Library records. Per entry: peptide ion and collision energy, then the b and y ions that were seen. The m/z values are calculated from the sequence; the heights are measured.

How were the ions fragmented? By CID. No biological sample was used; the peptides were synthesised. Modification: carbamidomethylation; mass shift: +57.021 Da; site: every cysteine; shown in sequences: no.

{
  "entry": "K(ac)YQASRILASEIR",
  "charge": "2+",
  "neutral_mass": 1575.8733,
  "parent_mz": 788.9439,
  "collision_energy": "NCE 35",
  "mz": [288.203, 334.176, 344.703, 388.706, 401.245, 417.246, 445.248, 462.235, 479.296, 501.790, 504.278, 522.812, 533.272, 537.309, 558.330, 575.315, 580.825, 620.304, 622.359, 645.346, 688.399, 776.405, 801.483, 889.489, 957.584, 1002.573, 1044.616, 1073.610, 1160.642, 1243.712, 1289.685, 1402.769],
  "y": [23, 14, 1, 6, 3, 8, 4, 10, 3, 5, 20, 2, 4, 6, 7, 21, 5, 2, 6, 3, 22, 14, 20, 10, 4, 21, 1, 33, 9, 2, 100, 40],
  "assignment": ["y(2)", "b(2)", "y(6)^2", "b(6)^2", "y(7)^2", "y(3)", "b(7)^2", "b(3)", "y(8)^2", "b(8)^2", "y(4)", "y(9)^2", "b(4)", "b(9)^2", "y(10)^2", "y(5)", "b(10)^2", "b(5)", "y(11)^2", "b(11)^2", "y(6)", "b(6)", "y(7)", "b(7)", "y(8)", "b(8)", "y(9)", "b(9)", "b(10)", "y(11)", "b(11)", "b(12)"]
}

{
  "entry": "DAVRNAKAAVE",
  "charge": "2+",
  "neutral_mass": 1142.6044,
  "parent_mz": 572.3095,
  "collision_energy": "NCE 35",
  "mz": [187.071, 247.129, 286.140, 318.166, 378.212, 389.203, 413.730, 429.743, 442.241, 449.249, 479.277, 498.783, 514.796, 517.298, 556.284, 627.321, 702.378, 755.416, 826.453, 858.479, 897.490, 996.559],
  "y": [7, 17, 6, 5, 10, 7, 28, 4, 20, 47, 6, 100, 94, 6, 12, 83, 2, 59, 35, 4, 30, 2],
  "assignment": ["b(2)", "y(2)", "b(3)", "y(3)", "b(7)^2", "y(4)", "b(8)^2", "y(8)^2", "b(4)", "b(9)^2", "y(9)^2", "b(10)^2", "y(10)^2", "y(5)", "b(5)", "b(6)", "y(7)", "b(7)", "b(8)", "y(8)", "b(9)", "b(10)"]
}

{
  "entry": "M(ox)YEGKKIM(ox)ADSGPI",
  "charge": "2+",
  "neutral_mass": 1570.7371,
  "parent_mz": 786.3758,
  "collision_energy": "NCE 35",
  "mz": [229.155, 286.176, 311.106, 373.208, 433.726, 440.149, 507.243, 538.294, 559.272, 566.805, 600.275, 625.265, 631.326, 643.791, 672.302, 706.308, 712.858, 753.360, 819.392, 866.444, 947.487, 1013.479, 1075.582, 1084.517, 1132.603, 1199.543, 1261.646, 1343.597],
  "y": [15, 12, 32, 68, 5, 49, 5, 2, 37, 20, 76, 10, 27, 17, 39, 51, 10, 44, 10, 17, 37, 37, 7, 15, 44, 100, 20, 41],
  "assignment": ["y(2)", "y(3)", "b(2)", "y(4)", "b(7)^2", "b(3)", "b(8)^2", "y(10)^2", "y(6)", "y(11)^2", "b(10)^2", "b(5)", "y(12)^2", "b(11)^2", "b(12)^2", "y(7)", "y(13)^2", "b(6)", "y(8)", "b(7)", "y(9)", "b(8)", "y(10)", "b(9)", "y(11)", "b(10)", "y(12)", "b(12)"]
}

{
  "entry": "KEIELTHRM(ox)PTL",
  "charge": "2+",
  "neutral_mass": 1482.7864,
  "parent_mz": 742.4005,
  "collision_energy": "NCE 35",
  "mz": [330.202, 371.229, 500.271, 557.290, 577.803, 613.356, 626.329, 633.339, 676.853, 678.353, 714.403, 770.398, 851.462, 871.445, 984.530, 1007.563, 1113.572, 1154.599, 1226.656],
  "y": [9, 9, 9, 9, 14, 41, 23, 18, 100, 41, 18, 14, 14, 18, 9, 14, 5, 14, 5],
  "assignment": ["y(3)", "b(3)", "b(4)", "y(9)^2", "b(9)^2", "b(5)", "b(10)^2", "y(5)", "b(11)^2", "y(11)^2", "b(6)", "y(6)", "b(7)", "y(7)", "y(8)", "b(8)", "y(9)", "b(9)", "y(10)"]
}

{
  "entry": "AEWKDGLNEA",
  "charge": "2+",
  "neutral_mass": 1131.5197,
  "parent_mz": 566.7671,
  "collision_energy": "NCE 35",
  "mz": [201.087, 219.098, 315.648, 333.140, 387.166, 446.225, 457.722, 466.727, 503.246, 515.261, 522.243, 531.249, 618.273, 630.288, 687.310, 746.368, 800.394, 914.437, 932.447, 1043.479],
  "y": [29, 3, 6, 8, 12, 3, 5, 43, 3, 12, 100, 9, 9, 4, 4, 18, 19, 18, 58, 1],
  "assignment": ["b(2)", "y(2)", "b(5)^2", "y(3)", "b(3)", "y(4)", "b(8)^2", "y(8)^2", "y(5)", "b(4)", "b(9)^2", "y(9)^2", "y(6)", "b(5)", "b(6)", "y(7)", "b(7)", "b(8)", "y(8)", "b(9)"]
}

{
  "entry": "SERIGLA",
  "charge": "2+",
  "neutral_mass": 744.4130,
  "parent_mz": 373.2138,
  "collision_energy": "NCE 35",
  "mz": [203.139, 217.082, 243.637, 260.160, 272.148, 328.690, 329.698, 486.267, 529.346, 543.289, 656.373, 658.388],
  "y": [15, 21, 3, 11, 8, 97, 14, 25, 52, 29, 100, 7],
  "assignment": ["y(2)", "b(2)", "b(4)^2", "y(3)", "b(5)^2", "b(6)^2", "y(6)^2", "b(4)", "y(5)", "b(5)", "b(6)", "y(6)"]
}

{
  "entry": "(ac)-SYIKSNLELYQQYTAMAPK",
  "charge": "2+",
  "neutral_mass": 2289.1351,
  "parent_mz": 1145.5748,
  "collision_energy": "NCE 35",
  "mz": [406.197, 446.243, 517.280, 534.292, 545.793, 600.790, 618.328, 621.324, 627.324, 657.332, 691.354, 735.367, 755.383, 778.395, 781.391, 835.416, 836.914, 848.451, 878.932, 887.438, 909.450, 922.957, 942.980, 977.494, 988.477, 999.522, 1023.996, 1037.508, 1072.522, 1081.054, 1090.578, 1200.572, 1253.641, 1313.656, 1381.700, 1442.698, 1509.758, 1555.782, 1669.825, 1672.822, 1756.857, 1773.869, 1844.906, 1884.952, 1975.947],
  "y": [13, 10, 12, 2, 3, 11, 14, 5, 4, 2, 2, 6, 8, 1, 16, 1, 12, 29, 4, 2, 28, 2, 48, 10, 24, 20, 1, 49, 9, 33, 20, 100, 13, 74, 13, 77, 8, 24, 28, 2, 79, 4, 2, 16, 9],
  "assignment": ["b(3)", "y(4)", "y(5)", "b(4)", "b(9)^2", "y(10)^2", "y(6)", "b(5)", "b(10)^2", "y(11)^2", "b(11)^2", "b(6)", "b(12)^2", "y(13)^2", "y(7)", "y(14)^2", "b(13)^2", "b(7)", "y(15)^2", "b(14)^2", "y(8)", "b(15)^2", "y(16)^2", "b(8)", "b(16)^2", "y(17)^2", "b(17)^2", "y(9)", "b(18)^2", "y(18)^2", "b(9)", "y(10)", "b(10)", "y(11)", "b(11)", "y(12)", "b(12)", "y(13)", "y(14)", "b(13)", "y(15)", "b(14)", "b(15)", "y(16)", "b(16)"]
}

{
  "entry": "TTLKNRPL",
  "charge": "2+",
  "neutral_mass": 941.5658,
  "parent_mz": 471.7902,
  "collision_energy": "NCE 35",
  "mz": [203.103, 229.155, 314.200, 316.187, 357.716, 370.742, 385.256, 406.243, 421.266, 444.282, 499.299, 558.325, 627.394, 714.426, 740.478],
  "y": [13, 19, 15, 2, 8, 100, 12, 13, 35, 23, 98, 6, 69, 17, 44],
  "assignment": ["b(2)", "y(2)", "y(5)^2", "b(3)", "b(6)^2", "y(6)^2", "y(3)", "b(7)^2", "y(7)^2", "b(4)", "y(4)", "b(5)", "y(5)", "b(6)", "y(6)"]
}

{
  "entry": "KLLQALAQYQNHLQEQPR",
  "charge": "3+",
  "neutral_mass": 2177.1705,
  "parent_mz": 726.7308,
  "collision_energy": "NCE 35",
  "mz": [242.186, 265.140, 272.172, 277.687, 329.169, 355.270, 385.711, 400.230, 454.241, 483.329, 511.262, 515.308, 529.273, 554.366, 575.292, 579.338, 636.359, 656.823, 657.331, 667.450, 704.888, 720.853, 738.487, 756.371, 761.430, 770.416, 812.913, 825.460, 848.432, 866.546, 889.981, 907.474, 912.461, 954.010, 969.003, 1002.537, 1021.517, 1025.545, 1029.609, 1149.576, 1157.668, 1271.711, 1312.639, 1408.770, 1440.698],
  "y": [7, 2, 5, 2, 3, 6, 3, 12, 6, 5, 11, 3, 11, 6, 9, 10, 32, 9, 44, 11, 100, 17, 7, 34, 19, 24, 41, 6, 45, 17, 13, 13, 28, 11, 86, 9, 11, 65, 7, 5, 3, 3, 4, 1, 2],
  "assignment": ["b(2)", "y(4)^2", "y(2)", "b(5)^2", "y(5)^2", "b(3)", "y(6)^2", "y(3)", "y(7)^2", "b(4)", "y(8)^2", "b(9)^2", "y(4)", "b(5)", "y(9)^2", "b(10)^2", "b(11)^2", "y(10)^2", "y(5)", "b(6)", "b(12)^2", "y(11)^2", "b(7)", "y(12)^2", "b(13)^2", "y(6)", "y(13)^2", "b(14)^2", "y(14)^2", "b(8)", "b(15)^2", "y(7)", "y(15)^2", "b(16)^2", "y(16)^2", "b(17)^2", "y(8)", "y(17)^2", "b(9)", "y(9)", "b(10)", "b(11)", "y(10)", "b(12)", "y(11)"]
}